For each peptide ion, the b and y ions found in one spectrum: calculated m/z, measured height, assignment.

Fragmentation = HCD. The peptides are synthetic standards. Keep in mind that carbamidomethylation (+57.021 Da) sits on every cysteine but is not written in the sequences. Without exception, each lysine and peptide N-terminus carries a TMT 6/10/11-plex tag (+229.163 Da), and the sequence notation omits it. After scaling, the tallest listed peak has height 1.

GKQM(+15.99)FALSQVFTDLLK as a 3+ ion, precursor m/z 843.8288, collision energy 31
(287.192, 0.060) b1;(376.276, 0.910) y1;(489.360, 0.490) y2
(569.328, 0.230) b6++;(602.444, 0.380) y3;(625.870, 0.340) b7++
(669.386, 0.270) b8++;(696.919, 0.080) y10++;(717.471, 0.350) y4
(733.416, 0.700) b9++;(782.950, 0.860) b10++;(818.518, 0.620) y5
(856.484, 0.330) b11++;(907.008, 0.180) b12++;(964.521, 0.420) b13++
(965.587, 1.000) y6;(1021.063, 0.160) b14++;(1064.655, 0.340) y7
(1077.605, 0.100) b15++;(1192.714, 0.140) y8;(1279.746, 0.220) y9
(1392.830, 0.090) y10

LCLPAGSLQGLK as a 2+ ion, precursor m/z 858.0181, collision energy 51
(343.254, 1.000) b1;(376.276, 0.250) y1;(489.360, 0.050) y2
(503.285, 0.880) b2;(546.381, 0.110) y3;(616.369, 0.170) b3
(674.440, 0.030) y4;(713.422, 0.010) b4;(784.459, 0.030) b5
(787.524, 0.010) y5;(841.480, 0.030) b6;(928.512, 0.020) b7

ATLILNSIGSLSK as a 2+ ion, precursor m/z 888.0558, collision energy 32
(301.207, 0.340) b1;(376.276, 0.280) y1;(402.255, 0.360) b2
(463.308, 0.410) y2;(515.339, 0.800) b3;(576.392, 0.140) y3
(628.423, 1.000) b4;(663.424, 0.190) y4;(720.445, 0.740) y5
(741.507, 0.590) b5;(833.529, 0.260) y6;(855.550, 0.320) b6
(920.561, 0.380) y7;(942.582, 0.300) b7;(1034.604, 0.610) y8
(1055.666, 0.180) b8;(1112.688, 0.110) b9;(1147.688, 0.690) y9
(1199.720, 0.100) b10;(1260.772, 0.280) y10;(1312.804, 0.050) b11
(1373.857, 0.120) y11;(1399.836, 0.070) b12;(1474.904, 0.150) y12

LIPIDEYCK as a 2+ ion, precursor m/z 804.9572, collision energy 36
(343.254, 1.000) b1;(376.276, 0.130) y1;(456.338, 0.800) b2
(536.306, 0.150) y2;(553.391, 0.020) b3;(577.292, 0.060) y7++
(666.475, 0.040) b4;(699.370, 0.140) y3;(781.502, 0.150) b5
(828.412, 0.250) y4;(910.545, 0.030) b6;(943.439, 0.150) y5
(1056.523, 0.050) y6;(1073.608, 0.020) b7;(1153.576, 0.930) y7
(1233.639, 0.020) b8;(1266.660, 0.130) y8

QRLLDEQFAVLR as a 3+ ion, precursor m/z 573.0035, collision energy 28
(120.081, 0.040) F immonium;(175.119, 0.320) y1;(257.669, 0.060) b2++
(288.203, 0.040) y2;(303.192, 0.010) y5++;(314.211, 0.020) b3++
(358.229, 0.020) b1;(370.753, 0.050) b4++;(387.271, 0.040) y3
(428.266, 1.000) b5++;(458.309, 0.090) y4;(492.787, 0.220) b6++
(556.817, 0.150) b7++;(605.377, 0.120) y5;(630.351, 0.120) b8++
(665.869, 0.260) b9++;(715.404, 0.330) b10++;(733.436, 0.090) y6
(771.946, 0.120) b11++;(862.478, 0.230) y7;(977.505, 0.030) y8

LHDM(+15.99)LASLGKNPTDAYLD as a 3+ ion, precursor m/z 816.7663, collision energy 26
(247.129, 0.310) y2;(298.174, 0.034) b3++;(343.254, 0.034) b1
(371.691, 0.207) b4++;(410.192, 0.069) y3;(428.233, 0.414) b5++
(463.752, 0.621) b6++;(507.268, 0.345) b7++;(563.810, 0.138) b8++
(592.321, 0.069) b9++;(595.340, 0.103) b3;(770.950, 0.517) b10++
(794.357, 0.138) y7;(827.971, 1.000) b11++;(855.460, 0.069) b5
(908.400, 0.034) y8;(926.497, 0.103) b6;(927.021, 0.103) b13++
(984.535, 0.345) b14++;(1013.529, 0.069) b7;(1020.053, 0.586) b15++
(1101.585, 0.448) b16++;(1126.613, 0.034) b8;(1322.679, 0.103) y10
(1522.795, 0.034) y12

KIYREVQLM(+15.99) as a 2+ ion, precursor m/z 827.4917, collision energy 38
(166.053, 0.400) y1;(279.137, 0.080) y2;(506.264, 0.070) y4
(510.342, 0.180) b4++;(574.863, 0.290) b5++;(587.428, 0.340) b1
(624.397, 0.470) b6++;(688.427, 1.000) b7++;(700.512, 0.100) b2
(744.969, 0.310) b8++;(863.576, 0.050) b3;(1247.788, 0.040) b6

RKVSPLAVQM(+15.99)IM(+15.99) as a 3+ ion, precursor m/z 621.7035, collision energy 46
(166.053, 0.580) y1;(279.137, 0.140) y2;(372.268, 0.010) b2++
(386.271, 0.040) b1;(421.802, 0.020) b3++;(465.318, 0.070) b4++
(513.845, 0.070) b5++;(570.387, 0.600) b6++;(605.905, 1.000) b7++
(655.440, 0.260) b8++;(719.469, 0.150) b9++;(1139.766, 0.020) b6
(1210.804, 0.030) b7